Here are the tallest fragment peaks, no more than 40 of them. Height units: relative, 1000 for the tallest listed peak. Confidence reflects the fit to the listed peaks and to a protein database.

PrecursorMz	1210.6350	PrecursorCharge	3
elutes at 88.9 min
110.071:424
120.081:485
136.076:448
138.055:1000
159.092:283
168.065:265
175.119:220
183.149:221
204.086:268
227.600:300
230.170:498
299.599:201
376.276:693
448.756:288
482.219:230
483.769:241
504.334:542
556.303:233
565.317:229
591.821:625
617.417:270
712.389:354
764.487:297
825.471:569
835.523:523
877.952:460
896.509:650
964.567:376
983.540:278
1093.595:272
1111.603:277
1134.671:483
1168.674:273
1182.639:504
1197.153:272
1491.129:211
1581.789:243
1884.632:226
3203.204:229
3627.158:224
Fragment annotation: 376.276 y1 +K[+229.1629], 504.334 y2 +Q, 617.417 y3 +I, 764.487 y4 +F, 835.523 y5 +A, 964.567 y6 +E, 1134.671 y8 +GI, 565.317 b3 +[+229.1629]-TAY, 712.389 b4 +F, 825.471 b5 +L, 896.509 b6 +A, 983.540 b7 +S, 1111.603 b8 +Q, 1182.639 b9 +A, 1093.595 b8-H2O, 120.081 imm F, 136.076 imm Y, 230.170 tag ion
Possible identities:
* [+229.1629]-TAYFLASQAMVDNLALQDGQEGIEAFIQK[+229.1629] - very strong
Theoretical neutral mass: 3628.8853 Da
Precursor mass error: -0.6 ppm
Taxon: Mus musculus
Precursor neutral mass: 3628.883 Da

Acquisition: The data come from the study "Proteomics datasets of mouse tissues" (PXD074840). Source species: Mus musculus. Sample conditions: strain: C57BL/6N; sex: male and female mixed in TMT set. The enzyme used for digestion was trypsin. Peptides were fragmented with HCD and the spectra were recorded on Orbitrap Exploris 240.